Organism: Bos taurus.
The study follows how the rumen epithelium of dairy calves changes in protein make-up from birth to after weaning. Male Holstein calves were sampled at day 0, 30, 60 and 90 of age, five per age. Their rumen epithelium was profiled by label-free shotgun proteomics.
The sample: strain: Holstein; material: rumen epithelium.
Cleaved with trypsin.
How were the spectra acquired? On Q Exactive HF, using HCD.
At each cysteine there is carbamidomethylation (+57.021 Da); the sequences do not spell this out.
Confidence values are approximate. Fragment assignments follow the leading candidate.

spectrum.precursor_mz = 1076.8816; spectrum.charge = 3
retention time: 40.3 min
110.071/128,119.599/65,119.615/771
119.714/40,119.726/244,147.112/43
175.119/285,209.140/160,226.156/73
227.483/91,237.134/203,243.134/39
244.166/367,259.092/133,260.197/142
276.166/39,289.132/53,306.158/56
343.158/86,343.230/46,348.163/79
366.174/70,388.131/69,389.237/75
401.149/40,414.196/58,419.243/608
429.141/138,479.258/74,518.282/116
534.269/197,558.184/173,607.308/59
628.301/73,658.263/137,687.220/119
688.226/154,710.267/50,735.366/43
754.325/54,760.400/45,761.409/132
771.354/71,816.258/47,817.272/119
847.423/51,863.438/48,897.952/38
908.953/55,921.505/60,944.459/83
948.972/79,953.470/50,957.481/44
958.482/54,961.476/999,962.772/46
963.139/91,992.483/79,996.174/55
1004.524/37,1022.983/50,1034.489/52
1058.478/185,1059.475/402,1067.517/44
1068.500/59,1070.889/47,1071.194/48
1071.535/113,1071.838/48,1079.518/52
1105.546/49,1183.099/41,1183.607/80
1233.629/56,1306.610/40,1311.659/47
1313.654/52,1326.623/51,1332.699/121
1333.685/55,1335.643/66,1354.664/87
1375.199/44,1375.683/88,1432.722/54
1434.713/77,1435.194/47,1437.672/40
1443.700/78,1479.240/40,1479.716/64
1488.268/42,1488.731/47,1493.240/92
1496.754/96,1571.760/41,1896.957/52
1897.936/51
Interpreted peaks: y1 +K 147.11 | y2 +P 244.17 | y3 +V 343.23 | y9 1071.54 | y11 +EL 1313.65 | y16 1896.96 | y16 2+ 948.97 | y20 2+ 1183.61 | y22 2+ +QQ 1311.66 | y23 2+ +Q 1375.68 | y25 2+ +EL 1496.75 | b2 +HV 237.13 | b3 +E 366.17 | b4 +L 479.26 | b5 +Q 607.31 | b6 +Q 735.37 | b7 +Q 863.44 | b8 +E 992.48 | b9 +L 1105.55 | b10 +Q 1233.63 | b11 +V 1332.70 | b15 2+ 908.95 | b16 2+ +V 958.48 | b24 2+ 1443.70 | b25 2+ +V 1493.24 | y2-H2O 226.16 | y25-NH3 2+ 1488.27 | b3-H2O 348.16 | b16-H2O 1897.94 | b24-H2O 2+ 1434.71 | b24-NH3 2+ 1435.19 | a2 209.14 | precursor-H2O 3+ 1070.89 | precursor-NH3 3+ 1071.19 | imm. H 110.07
Best match: HVELQQQELQVPEVHVELQQQESQVPK, carrying a sodium ion in place of a proton (+21.982 Da) at an undetermined site
P(correct): 90%
Source protein: IVL protein (IVL, A6QNU2)